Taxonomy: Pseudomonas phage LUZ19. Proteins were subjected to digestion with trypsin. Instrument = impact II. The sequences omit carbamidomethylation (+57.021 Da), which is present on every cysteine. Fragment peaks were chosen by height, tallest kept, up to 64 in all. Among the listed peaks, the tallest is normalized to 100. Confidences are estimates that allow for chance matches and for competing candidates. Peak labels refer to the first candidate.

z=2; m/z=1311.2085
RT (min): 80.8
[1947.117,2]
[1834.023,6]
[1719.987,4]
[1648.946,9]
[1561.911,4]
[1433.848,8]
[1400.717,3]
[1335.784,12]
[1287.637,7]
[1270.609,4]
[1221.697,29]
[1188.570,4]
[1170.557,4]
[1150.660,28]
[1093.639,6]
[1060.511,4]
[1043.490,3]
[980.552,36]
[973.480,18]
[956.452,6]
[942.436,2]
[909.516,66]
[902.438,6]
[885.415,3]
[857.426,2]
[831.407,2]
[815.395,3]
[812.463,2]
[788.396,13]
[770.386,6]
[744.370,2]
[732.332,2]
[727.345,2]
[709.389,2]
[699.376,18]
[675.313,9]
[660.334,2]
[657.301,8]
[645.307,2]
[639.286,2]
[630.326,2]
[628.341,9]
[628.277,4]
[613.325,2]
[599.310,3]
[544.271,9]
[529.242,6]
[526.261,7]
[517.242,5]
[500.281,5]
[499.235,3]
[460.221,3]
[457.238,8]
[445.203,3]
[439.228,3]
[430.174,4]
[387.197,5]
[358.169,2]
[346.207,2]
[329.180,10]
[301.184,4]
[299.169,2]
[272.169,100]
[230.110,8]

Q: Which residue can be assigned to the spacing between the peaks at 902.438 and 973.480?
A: They sit 71.042 apart, and that matches alanine (A) (residue mass 71.037).

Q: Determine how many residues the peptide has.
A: Residue count: 26.

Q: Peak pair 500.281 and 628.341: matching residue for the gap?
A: The gap amounts to 128.060; the matching residue is glutamine (Q) at residue mass 128.059.

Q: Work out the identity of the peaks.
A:
- y2 +PR, 272.169
- y3 +D, 387.197
- y4 +L, 500.281
- y5 +Q, 628.341
- y6 +A, 699.376
- y7 +I, 812.463
- y8 +P, 909.516
- y9 +A, 980.552
- y10 +L, 1093.639
- y11 +G, 1150.660
- y12 +A, 1221.697
- y14 +VI, 1433.848
- y15 +Q, 1561.911
- y16 +S, 1648.946
- y17 +A, 1719.987
- y18 +N, 1834.023
- y19 +L, 1947.117
- b3 +SAA, 230.110
- b4 +V, 329.180
- b5 +Q, 457.238
- b6 +S, 544.271
- b7 +M, 675.313
- b8 +L, 788.396
- b9 +N, 902.438
- b10 +A, 973.480
- b11 +S, 1060.511
- b12 +Q, 1188.570
- b13 +V, 1287.637
- b14 +I, 1400.717
- b5-H2O, 439.228
- b6-H2O, 526.261
- b7-H2O, 657.301
- b8-H2O, 770.386
- b9-NH3, 885.415
- b10-NH3, 956.452
- b11-NH3, 1043.490
- b12-H2O, 1170.557
- b13-NH3, 1270.609
- int AVQ, 299.169
- int QSML, 460.221

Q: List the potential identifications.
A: SAAVQSMLNASQVIAGLAPIAQLDPR, very strong

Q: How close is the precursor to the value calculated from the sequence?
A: Error in ppm: +0.7 (calculated m/z 1311.2076).

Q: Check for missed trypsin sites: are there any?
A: None were missed.

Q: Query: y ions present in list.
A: y2, y3, y4, y5, y6, y7, y8, y9, y10, y11, y12, y14, y15, y16, y17, y18 and y19.

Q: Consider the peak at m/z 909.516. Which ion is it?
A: The peak at m/z 909.516 is the ion y8, which here means the last 8 residues (PIAQLDPR), charge 1+.